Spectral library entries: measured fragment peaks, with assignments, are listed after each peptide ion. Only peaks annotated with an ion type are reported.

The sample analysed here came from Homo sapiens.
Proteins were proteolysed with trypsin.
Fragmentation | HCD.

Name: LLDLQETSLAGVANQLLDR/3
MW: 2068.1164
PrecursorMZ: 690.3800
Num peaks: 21
157.096 89 internal-GV
175.119 528 y1
183.112 129 internal-SL-18
199.180 388 a2
201.123 122 internal-SL
227.175 202 b2
228.134 166 internal-AGV
229.118 127 internal-LD
243.109 114 internal-NQ
258.108 169 internal-QE
290.145 259 y2
342.201 259 b3
403.228 234 y3
516.312 277 y4
627.344 100 y5-17
644.372 167 y5
758.414 639 y6
829.450 999 y7
882.455 141 b8-18
985.543 546 y9
1056.578 301 y10
Conf.: confident